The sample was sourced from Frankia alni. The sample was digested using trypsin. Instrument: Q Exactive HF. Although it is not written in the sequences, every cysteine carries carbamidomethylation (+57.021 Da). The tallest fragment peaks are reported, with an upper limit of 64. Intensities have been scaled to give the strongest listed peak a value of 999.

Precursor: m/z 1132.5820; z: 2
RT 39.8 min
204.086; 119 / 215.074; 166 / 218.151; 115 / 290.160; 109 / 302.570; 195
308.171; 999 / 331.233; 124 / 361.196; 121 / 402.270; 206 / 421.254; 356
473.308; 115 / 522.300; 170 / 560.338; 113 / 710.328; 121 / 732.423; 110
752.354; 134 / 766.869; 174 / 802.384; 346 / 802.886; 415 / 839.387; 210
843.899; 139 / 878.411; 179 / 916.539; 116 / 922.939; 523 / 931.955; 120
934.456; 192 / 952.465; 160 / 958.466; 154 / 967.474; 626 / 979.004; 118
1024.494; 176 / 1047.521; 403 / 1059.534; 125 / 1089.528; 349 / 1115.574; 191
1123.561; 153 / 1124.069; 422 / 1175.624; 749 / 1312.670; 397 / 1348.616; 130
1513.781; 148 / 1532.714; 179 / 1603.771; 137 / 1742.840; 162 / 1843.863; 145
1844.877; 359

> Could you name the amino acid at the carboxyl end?
K (lysine).

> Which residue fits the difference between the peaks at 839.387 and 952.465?
Here the gap is 113.078, a match for leucine or isoleucine (L/I) with its residue mass of 113.084.

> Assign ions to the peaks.
- 308.171: b3
- 1175.624: y13
- 967.474: b20++
- 922.939: b19-H2O++
- 1124.069: precursor-NH3++
- 802.886: b16++ iso1
- 1047.521: y21++
- 1312.670: y14
- 1844.877: b19-H2O
- 421.254: b4
- 1089.528: b10
- 802.384: b16++
- 839.387: b8
- 402.270: y4
- 934.456: b9-H2O
- 1532.714: b15
- 766.869: b15++
- 522.300: b5
- 1742.840: y18
- 952.465: b9
- 958.466: b20-H2O++
- 1123.561: precursor-H2O++
- 843.899: b17-H2O++
- 1603.771: b16
- 752.354: b7
- 1348.616: b13
- 1059.534: b22++
- 331.233: y3
- 710.328: b14++
- 931.955: b19++
- 979.004: y20++
- 916.539: y10
- 473.308: y5
- 218.151: y2
- 560.338: y6
- 732.423: y8
- 290.160: b3-H2O

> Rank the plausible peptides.
AVHLTDDSLHGSDALATSAALAK (prob. 99%)

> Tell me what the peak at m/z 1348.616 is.
That's b13 at m/z 1348.616, in other words the first 13 residues (AVHLTDDSLHGSD), charge 1+.